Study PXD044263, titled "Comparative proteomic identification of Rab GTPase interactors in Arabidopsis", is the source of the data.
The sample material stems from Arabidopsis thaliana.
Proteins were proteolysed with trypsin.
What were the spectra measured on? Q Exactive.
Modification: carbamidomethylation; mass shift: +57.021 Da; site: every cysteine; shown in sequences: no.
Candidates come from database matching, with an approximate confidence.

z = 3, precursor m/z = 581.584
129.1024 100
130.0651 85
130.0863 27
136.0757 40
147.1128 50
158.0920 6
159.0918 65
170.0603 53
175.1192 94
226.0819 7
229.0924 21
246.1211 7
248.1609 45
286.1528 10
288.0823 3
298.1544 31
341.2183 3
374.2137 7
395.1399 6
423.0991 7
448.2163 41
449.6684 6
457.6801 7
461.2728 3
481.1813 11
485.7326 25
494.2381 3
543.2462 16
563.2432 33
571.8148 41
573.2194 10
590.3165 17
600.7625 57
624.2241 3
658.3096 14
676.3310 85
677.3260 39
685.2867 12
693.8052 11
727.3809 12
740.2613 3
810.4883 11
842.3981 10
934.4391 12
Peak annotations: 147.1128: y1 +K | 248.1609: y2 +T | 461.2728: y4 +NV | 590.3165: y5 +E | 727.3809: y6 +H | 842.3981: y7 +D | 485.7326: y9^2+ +GA | 543.2462: y10^2+ +D | 600.7625: y11^2+ +D | 693.8052: y12^2+ +W | 229.0924: b3 +GGN | 129.1024: y1-H2O | 130.0863: y1-NH3 | 448.2163: y8-H2O^2+ | 685.2867: y12-NH3^2+ | 288.0823: int DDG | 159.0918: Imm-W
ID: GGNQWDDGADHENVTK
Assignment confidence: near certain, 99%
Alternatives: none
Theoretical neutral mass: 1741.7292 Da
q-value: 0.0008
Order not fixed by the main ion series: G1-N3, G8-A9, N13-V14